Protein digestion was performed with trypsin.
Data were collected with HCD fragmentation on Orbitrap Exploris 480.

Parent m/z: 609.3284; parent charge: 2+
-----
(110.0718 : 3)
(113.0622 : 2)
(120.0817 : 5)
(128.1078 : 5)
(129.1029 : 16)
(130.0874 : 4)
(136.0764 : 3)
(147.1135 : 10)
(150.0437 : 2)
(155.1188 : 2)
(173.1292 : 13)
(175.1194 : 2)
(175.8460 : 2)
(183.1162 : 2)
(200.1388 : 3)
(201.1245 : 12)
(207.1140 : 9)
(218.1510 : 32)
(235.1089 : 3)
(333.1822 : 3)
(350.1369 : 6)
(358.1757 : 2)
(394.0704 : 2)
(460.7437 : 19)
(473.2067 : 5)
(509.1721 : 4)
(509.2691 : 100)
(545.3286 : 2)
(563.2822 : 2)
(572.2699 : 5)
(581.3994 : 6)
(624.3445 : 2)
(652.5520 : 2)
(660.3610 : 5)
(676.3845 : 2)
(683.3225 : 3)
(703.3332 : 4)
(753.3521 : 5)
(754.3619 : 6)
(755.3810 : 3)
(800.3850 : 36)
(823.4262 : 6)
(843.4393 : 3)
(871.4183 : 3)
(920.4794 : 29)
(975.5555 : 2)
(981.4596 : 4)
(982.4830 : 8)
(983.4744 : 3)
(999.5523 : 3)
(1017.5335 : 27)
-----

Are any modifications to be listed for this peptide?
None.

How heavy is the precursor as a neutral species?
1216.642 Da = 2 × (m/z − 1.00728).

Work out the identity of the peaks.
147.1135 y1 +K, 218.1510 y2 +A, 333.1822 y3 +D, 545.3286 y5 +VI, 660.3610 y6 +D, 823.4262 y7 +Y, 920.4794 y8 +P, 460.7437 y8^2, 1017.5335 y9 +P, 509.2691 y9^2, 201.1245 b2 +VT, 129.1029 y1-H2O, 130.0874 y1-NH3, 200.1388 y2-H2O, 183.1162 b2-H2O, 173.1292 a2, 358.1757 int PPY, 473.2067 int PPYD, 703.3332 int PYDVID, 136.0764 Imm-Y

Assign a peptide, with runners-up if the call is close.
#1 VTPPYDVIDAK: near certain

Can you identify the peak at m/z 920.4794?
That's y8 at m/z 920.4794, in other words the last 8 residues (PYDVIDAK), charge 1+.

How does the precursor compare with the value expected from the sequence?
theoretical_mz=609.3243; error=+6.8 ppm.

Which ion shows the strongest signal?
The peak at m/z 509.2691 is the ion y9^2, which here means the last 9 residues (PPYDVIDAK), charge 2+.

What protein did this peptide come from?
Uncharacterized conserved protein, DUF1015 family (SAMN02745219_02445, A0A1M6IWM8, Desulfofundulus thermosubterraneus), residues 23 to 33.